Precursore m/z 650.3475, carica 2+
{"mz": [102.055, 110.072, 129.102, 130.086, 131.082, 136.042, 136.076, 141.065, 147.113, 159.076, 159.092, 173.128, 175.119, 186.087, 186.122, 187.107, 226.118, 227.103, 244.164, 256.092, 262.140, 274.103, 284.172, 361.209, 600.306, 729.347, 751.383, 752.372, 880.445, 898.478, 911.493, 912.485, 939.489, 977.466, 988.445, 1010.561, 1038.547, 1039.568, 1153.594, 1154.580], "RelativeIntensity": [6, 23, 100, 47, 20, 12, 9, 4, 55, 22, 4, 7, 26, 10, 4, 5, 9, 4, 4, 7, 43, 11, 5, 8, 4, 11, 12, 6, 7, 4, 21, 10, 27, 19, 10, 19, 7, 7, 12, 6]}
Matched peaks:
| m/z | ion |
|---|---|
| 147.113 | y1 |
| 262.140 | y2 |
| 361.209 | y3 |
| 159.076 | b2 |
| 274.103 | b3 |
| 600.306 | b6 |
| 729.347 | b7 |
| 939.489 | b9 |
| 1038.547 | b10 |
| 1153.594 | b11 |
| 129.102 | y1-H2O |
| 130.086 | y1-NH3 |
| 141.065 | b2-H2O |
| 256.092 | b3-H2O |
| 131.082 | a2 |
| 911.493 | a9 |
| 1010.561 | a10 |
| 227.103 | internal EP |
| 102.055 | imm E |
Best match: ASDAVREPLVDK
Match probability: 99%
Elemental formula: C55H94N16O20
Monoisotopic mass: 1298.6830 Da
Precursor error: -2.0 ppm
Cleavages seen: 7 of 11
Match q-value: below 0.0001

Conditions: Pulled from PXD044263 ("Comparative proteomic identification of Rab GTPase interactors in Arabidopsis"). The biological source of the sample is Arabidopsis thaliana. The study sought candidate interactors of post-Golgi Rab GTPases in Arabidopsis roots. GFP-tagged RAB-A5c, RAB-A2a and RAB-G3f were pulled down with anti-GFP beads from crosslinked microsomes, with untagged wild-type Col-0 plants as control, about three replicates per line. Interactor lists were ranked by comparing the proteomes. Sample conditions: strain: Col-0; material: roots; treatment: naphthyl acetic acid; dose: 5 µM; time: 3 days after treatment (17 days growth); medium: 0.3x Murashige and Skoog, 1% sucrose, liquid; extract: anti-GFP co-immunoprecipitation of crosslinked microsomes. Digest: trypsin. Instrument of acquisition: Q Exactive.